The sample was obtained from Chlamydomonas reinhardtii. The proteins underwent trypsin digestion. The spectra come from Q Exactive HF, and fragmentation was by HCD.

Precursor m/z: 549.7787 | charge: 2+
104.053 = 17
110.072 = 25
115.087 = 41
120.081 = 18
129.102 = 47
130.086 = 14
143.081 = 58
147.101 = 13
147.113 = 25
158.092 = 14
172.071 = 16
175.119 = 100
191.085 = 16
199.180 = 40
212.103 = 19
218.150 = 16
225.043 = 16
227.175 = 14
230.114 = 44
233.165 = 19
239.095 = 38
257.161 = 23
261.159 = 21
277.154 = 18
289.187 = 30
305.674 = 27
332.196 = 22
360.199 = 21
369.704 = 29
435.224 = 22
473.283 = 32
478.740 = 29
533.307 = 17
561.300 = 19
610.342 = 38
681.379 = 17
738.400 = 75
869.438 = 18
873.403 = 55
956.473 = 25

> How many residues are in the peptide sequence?
Its length is 11 residues.

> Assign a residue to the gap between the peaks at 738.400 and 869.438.
It works out to 131.038, which fits methionine (M) (residue mass 131.040).

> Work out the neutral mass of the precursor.
By the relation M = (m/z − 1.00728) × 2, M is 1097.543 Da.

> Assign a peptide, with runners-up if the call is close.
AASMGAHLNAR
Confidence: near certain, 99%
Alternatives: none close

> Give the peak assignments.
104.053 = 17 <Imm-M>
110.072 = 25 <Imm-H>
115.087 = 41 <a2>
120.081 = 18 <?>
129.102 = 47 <?>
130.086 = 14 <?>
143.081 = 58 <b2>
147.101 = 13 <?>
147.113 = 25 <?>
158.092 = 14 <y1-NH3>
172.071 = 16 <?>
175.119 = 100 <y1>
191.085 = 16 <?>
199.180 = 40 <?>
212.103 = 19 <b3-H2O>
218.150 = 16 <?>
225.043 = 16 <?>
227.175 = 14 <?>
230.114 = 44 <b3>
233.165 = 19 <?>
239.095 = 38 <?>
257.161 = 23 <?>
261.159 = 21 <?>
277.154 = 18 <?>
289.187 = 30 <?>
305.674 = 27 <y5 2+>
332.196 = 22 <?>
360.199 = 21 <y3>
369.704 = 29 <y7 2+>
435.224 = 22 <y8 2+>
473.283 = 32 <y4>
478.740 = 29 <y9 2+>
533.307 = 17 <?>
561.300 = 19 <?>
610.342 = 38 <y5>
681.379 = 17 <y6>
738.400 = 75 <y7>
869.438 = 18 <y8>
873.403 = 55 <?>
956.473 = 25 <y9>

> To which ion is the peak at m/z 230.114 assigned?
m/z 230.114 is labelled b3, which refers to the first 3 residues (AAS), charge 1+.

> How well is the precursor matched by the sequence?
From the calculated m/z, 549.7773, an error of +2.6 ppm follows.

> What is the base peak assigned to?
m/z 175.119: y1, the last residue (R), charge 1+.